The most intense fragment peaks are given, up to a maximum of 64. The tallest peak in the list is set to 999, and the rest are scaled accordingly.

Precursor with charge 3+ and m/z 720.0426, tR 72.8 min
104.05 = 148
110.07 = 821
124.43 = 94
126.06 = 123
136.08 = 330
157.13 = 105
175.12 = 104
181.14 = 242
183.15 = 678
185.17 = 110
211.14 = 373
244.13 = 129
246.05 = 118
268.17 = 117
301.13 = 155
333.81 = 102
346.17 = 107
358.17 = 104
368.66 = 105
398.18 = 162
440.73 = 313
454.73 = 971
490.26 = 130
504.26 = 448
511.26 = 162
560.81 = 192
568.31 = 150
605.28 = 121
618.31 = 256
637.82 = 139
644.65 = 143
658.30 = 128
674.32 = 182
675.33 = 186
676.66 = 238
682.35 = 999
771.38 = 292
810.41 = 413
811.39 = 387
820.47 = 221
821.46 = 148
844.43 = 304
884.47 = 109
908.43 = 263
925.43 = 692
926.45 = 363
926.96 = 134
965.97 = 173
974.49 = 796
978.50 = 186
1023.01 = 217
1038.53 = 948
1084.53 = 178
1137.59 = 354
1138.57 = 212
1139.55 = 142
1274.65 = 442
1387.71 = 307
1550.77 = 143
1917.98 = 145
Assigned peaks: {"181.14": "y1", "268.17": "y2", "568.31": "y5", "682.35": "y6", "810.41": "y7", "925.43": "y8", "1038.53": "y9", "1137.59": "y10", "1274.65": "y11", "637.82": "y11++", "844.43": "y14++", "974.49": "y16++", "1023.01": "y17++", "211.14": "b2", "771.38": "b6", "884.47": "b7", "511.26": "b8++", "560.81": "b9++", "175.12": "y3-H2O++", "908.43": "y8-NH3", "965.97": "y16-NH3++", "183.15": "a2", "358.17": "int. PPY", "398.18": "int. PYH", "658.30": "int. PPYHY", "674.32": "int. PYHYI", "110.07": "imm. H", "136.08": "imm. Y"}
Hits:
  IPPYHYIHVLDQNSNVSR(+6) [99%]
Elemental formula: C91[13C]6H146N28O28
Precursor mass error: -0.1 ppm
Share of listed intensity explained: 60%
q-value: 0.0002
Measured neutral mass: 2157.106 Da

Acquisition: This sample is of Homo sapiens origin. The peptides come from proteins digested with trypsin. Spectra were recorded on Q Exactive using HCD fragmentation.